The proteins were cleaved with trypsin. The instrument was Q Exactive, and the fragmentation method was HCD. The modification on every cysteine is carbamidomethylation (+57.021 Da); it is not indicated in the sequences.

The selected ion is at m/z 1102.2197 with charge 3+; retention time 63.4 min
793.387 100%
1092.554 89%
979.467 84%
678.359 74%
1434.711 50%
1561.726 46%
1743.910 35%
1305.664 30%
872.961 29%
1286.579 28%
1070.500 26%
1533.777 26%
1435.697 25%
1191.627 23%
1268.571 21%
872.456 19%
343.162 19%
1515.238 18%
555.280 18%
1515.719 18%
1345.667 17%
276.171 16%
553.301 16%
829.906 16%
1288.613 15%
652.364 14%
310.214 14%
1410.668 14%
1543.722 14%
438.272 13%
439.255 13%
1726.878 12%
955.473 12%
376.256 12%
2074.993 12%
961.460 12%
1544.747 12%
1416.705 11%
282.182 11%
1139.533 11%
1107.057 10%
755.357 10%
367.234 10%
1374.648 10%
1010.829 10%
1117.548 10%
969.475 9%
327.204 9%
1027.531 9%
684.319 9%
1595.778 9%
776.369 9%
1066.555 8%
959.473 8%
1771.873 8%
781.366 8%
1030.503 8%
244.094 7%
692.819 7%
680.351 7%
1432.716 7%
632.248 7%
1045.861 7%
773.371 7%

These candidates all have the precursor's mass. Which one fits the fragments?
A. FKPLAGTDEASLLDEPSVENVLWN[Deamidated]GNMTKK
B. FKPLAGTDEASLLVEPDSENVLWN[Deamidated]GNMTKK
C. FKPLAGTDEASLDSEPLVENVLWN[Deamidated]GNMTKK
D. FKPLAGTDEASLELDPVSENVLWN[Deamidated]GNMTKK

C. Count of matched b and y ions: 19 for A, 17 for B, 26 for C and 18 for D.

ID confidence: very high, 98%
Peak identities: [(244.094, "internal-EN"), (276.171, "b2"), (282.182, "internal-PLA"), (310.214, "internal-PLV"), (327.204, "internal-NVL"), (343.162, "internal-VEN"), (376.256, "y3"), (439.255, "internal-EPLV"), (553.301, "internal-PLVEN"), (555.280, "internal-PLAGTD"), (652.364, "internal-PLVENV"), (678.359, "y6"), (776.369, "y7-NH3"), (781.366, "b15^2"), (793.387, "y7"), (829.906, "b16^2"), (872.456, "y15^2"), (872.961, "y15^2 M+1"), (959.473, "b9"), (961.460, "y8-H2O"), (979.467, "y8"), (1030.503, "b10"), (1092.554, "y9"), (1107.057, "b21^2"), (1117.548, "b11"), (1191.627, "y10"), (1288.613, "y11-NH3"), (1305.664, "y11"), (1345.667, "b13"), (1374.648, "y25^2"), (1416.705, "y12-H2O"), (1432.716, "b14"), (1434.711, "y12"), (1515.238, "y28^2"), (1515.719, "b28^2"), (1533.777, "y13"), (1543.722, "b15-H2O"), (1561.726, "b15"), (1726.878, "y15-NH3"), (1743.910, "y15"), (1771.873, "b17"), (2074.993, "y18")]